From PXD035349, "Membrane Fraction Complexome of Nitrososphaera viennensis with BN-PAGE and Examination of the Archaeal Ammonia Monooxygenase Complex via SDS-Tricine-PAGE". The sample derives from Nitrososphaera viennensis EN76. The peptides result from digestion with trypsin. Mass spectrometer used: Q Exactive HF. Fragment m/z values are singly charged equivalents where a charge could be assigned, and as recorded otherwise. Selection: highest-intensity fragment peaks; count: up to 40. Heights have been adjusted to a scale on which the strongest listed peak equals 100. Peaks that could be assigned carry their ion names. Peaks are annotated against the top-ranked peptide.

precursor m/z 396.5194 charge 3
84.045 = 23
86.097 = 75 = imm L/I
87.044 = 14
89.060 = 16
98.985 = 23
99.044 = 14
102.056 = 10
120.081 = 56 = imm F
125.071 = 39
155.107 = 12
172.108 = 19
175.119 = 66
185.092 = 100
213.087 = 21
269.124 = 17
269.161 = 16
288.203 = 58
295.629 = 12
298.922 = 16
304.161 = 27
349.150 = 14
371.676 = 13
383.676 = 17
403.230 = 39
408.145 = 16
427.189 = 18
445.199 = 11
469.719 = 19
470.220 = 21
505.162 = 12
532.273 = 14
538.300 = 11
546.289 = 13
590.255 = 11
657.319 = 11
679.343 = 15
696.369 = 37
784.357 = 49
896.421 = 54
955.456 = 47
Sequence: M[Oxidation]M[Oxidation]SGLKFDGK[Acetyl]
Confidence: 60%
Precursor neutral mass: 1186.536 Da